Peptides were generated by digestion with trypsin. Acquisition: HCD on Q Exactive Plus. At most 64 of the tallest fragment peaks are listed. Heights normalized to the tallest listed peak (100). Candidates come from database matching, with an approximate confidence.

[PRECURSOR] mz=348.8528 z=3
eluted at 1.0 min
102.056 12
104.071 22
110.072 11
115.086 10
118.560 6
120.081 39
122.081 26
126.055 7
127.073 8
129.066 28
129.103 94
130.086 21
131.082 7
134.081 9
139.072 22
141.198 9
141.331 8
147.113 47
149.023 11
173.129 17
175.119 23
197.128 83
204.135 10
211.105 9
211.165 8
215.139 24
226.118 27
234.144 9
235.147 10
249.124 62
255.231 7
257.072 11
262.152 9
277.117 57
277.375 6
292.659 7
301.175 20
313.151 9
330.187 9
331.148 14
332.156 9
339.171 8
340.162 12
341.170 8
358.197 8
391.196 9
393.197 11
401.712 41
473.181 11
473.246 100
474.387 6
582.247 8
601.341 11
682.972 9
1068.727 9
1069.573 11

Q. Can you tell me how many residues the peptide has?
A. Peptide length = 9 residues.

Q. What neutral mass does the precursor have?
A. Computed: 1043.537 Da. Method: (m/z − 1.00728) × 3.

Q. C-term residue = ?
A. Arginine (R).

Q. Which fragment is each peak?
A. 175.119 -> y1 +R; 262.152 -> y2 +S; 473.246 -> y4 +PN; 601.341 -> y5 +K; 301.175 -> y5^2; 358.197 -> y6^2 +N; 401.712 -> y7^2 +S; 292.659 -> y5-NH3^2; 393.197 -> y7-NH3^2; 102.056 -> a1; 215.139 -> a2

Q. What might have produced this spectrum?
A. EISNKPNSR (0.99)

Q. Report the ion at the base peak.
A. You are looking at y4 at m/z 473.246, which corresponds to the last 4 residues (PNSR), charge 1+.

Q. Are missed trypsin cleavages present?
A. No.

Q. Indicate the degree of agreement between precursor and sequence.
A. The calculated m/z equals 348.8526; accordingly, the error equals +0.6 ppm.